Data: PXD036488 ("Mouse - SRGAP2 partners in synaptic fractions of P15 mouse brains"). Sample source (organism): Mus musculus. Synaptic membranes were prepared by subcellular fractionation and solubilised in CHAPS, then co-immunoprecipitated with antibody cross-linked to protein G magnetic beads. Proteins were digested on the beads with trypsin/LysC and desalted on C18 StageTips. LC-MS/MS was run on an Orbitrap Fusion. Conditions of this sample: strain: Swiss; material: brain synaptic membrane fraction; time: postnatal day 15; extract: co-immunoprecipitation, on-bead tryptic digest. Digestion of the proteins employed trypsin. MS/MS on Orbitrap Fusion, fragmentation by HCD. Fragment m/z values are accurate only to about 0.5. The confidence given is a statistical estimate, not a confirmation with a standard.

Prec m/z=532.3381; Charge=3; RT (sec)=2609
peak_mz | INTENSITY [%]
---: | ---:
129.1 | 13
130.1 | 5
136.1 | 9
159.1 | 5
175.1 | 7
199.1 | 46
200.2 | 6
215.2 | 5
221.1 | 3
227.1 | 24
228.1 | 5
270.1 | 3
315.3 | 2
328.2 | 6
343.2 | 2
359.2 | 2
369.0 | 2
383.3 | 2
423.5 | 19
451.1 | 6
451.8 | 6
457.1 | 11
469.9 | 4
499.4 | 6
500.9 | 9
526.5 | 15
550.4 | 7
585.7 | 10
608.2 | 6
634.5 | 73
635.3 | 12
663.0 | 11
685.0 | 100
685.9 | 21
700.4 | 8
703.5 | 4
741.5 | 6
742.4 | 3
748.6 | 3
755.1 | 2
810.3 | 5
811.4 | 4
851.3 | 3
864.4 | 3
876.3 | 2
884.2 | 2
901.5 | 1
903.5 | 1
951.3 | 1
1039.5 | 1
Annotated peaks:
- y_12(2+), 685.0
- y_11(2+), 634.5
- a_2, 199.1
- b_2, 227.1
- y_11(3+), 423.5
- p-H2O(3+), 526.5
- y_12(3+), 457.1
- y_10(2+), 585.7
- y_8(2+), 500.9
- y_9(2+), 550.4
- y_1, 175.1
- y_13(2+), 741.5
- b_3, 328.2
- y_2-H2O, 270.1
- y_7, 901.5
Suggested sequence: LITPAVVSERLKIR (very high, 99%)
Elemental formula: C72H131N21O19 | Monoisotopic mass: 1593.9930 Da | Precursor error: -0.3 ppm | Cleavages seen: 8 of 13 | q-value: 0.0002 | Species: Mus musculus